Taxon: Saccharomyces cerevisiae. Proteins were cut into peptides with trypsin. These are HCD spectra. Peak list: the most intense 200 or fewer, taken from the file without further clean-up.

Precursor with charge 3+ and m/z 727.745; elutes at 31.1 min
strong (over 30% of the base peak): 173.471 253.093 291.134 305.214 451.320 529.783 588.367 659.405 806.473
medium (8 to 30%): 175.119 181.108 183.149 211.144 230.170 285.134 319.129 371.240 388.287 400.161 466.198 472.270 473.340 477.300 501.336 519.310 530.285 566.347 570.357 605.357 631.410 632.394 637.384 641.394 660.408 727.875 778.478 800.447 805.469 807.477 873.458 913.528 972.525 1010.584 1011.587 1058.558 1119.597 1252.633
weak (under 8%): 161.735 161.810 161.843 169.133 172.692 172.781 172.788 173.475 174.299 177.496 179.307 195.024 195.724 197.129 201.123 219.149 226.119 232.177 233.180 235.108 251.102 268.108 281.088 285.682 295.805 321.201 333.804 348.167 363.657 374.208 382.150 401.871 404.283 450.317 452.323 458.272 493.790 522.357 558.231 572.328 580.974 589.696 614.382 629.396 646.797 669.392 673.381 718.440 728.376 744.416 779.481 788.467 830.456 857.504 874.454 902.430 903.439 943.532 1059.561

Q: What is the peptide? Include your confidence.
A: (itraq8)-PVSAFHDIPLYADK(itraq8)
Match confidence: 99%
Next best: n/a

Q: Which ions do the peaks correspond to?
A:
  451.320 y1
  566.347 y2
  637.384 y3
  800.447 y4
  913.528 y5
  1010.584 y6
  501.336 b2
  588.367 b3
  659.405 b4
  806.473 b5
  943.532 b6
  472.270 b6++
  1058.558 b7
  529.783 b7++
  570.357 b3-H2O
  641.394 b4-H2O
  788.467 b5-H2O
  473.340 a2
  631.410 a4
  778.478 a5
  183.149 int. IP-CO
  211.144 int. IP
  235.108 int. YA
  253.093 int. HD
  285.134 int. FH
  374.208 int. PLY
  400.161 int. FHD
  305.214 intact tag
  452.323 y1 isotope
  530.285 b7++ isotope
  660.408 b4 isotope
  779.481 a5 isotope
  807.477 b5 isotope
  1011.587 y6 isotope
  1059.561 b7 isotope

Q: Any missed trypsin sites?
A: None present.

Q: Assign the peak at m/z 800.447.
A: The peak at m/z 800.447 is y4: the last 4 residues (YADK), charge 1+.